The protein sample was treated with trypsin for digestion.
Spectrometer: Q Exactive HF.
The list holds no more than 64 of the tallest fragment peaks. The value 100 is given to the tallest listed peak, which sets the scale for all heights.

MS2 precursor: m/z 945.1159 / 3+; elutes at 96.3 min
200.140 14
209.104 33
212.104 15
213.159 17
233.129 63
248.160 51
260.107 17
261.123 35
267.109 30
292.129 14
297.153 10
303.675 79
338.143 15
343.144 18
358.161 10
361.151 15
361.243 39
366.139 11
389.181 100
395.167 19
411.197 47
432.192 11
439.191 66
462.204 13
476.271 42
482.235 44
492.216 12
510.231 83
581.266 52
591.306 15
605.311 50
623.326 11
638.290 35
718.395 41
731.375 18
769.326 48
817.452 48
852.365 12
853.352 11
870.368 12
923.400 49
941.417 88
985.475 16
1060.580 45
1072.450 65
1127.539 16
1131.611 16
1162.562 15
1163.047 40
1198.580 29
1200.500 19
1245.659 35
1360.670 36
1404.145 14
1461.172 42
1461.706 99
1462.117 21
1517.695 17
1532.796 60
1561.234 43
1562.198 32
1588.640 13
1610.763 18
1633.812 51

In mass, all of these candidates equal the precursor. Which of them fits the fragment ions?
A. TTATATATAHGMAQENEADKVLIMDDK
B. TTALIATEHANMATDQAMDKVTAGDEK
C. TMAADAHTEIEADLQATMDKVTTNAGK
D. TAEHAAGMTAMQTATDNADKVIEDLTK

D, namely TAEHAAGMTAMQTATDNADKVIEDLTK. Count of matched b and y ions: 0 for A, 0 for B, 1 for C and 24 for D.

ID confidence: confident, 99%
Marked peaks: int. HA 209.104 | int. VI 213.159 | y2 248.160 | int. MQ 260.107 | int. EH 267.109 | int. AEH 338.143 | int. MQT-H2O 343.144 | int. IED 358.161 | int. MQT 361.151 | y3 361.243 | a4 411.197 | int. TAMQ 432.192 | b4 439.191 | b10-H2O 2+ 462.204 | y4 476.271 | a5 482.235 | b5-H2O 492.216 | b5 510.231 | b6 581.266 | y5 605.311 | y11 2+ 623.326 | b7 638.290 | y6 718.395 | y13 2+ 731.375 | b8 769.326 | y7 817.452 | b9-H2O 852.365 | b9 870.368 | b10-H2O 923.400 | b10 941.417 | y9 1060.580 | b11 1072.450 | y10 1131.611 | y22 2+ 1162.562 | b12 1200.500 | y11 1245.659 | y12 1360.670 | y14 1532.796 | y15 1633.812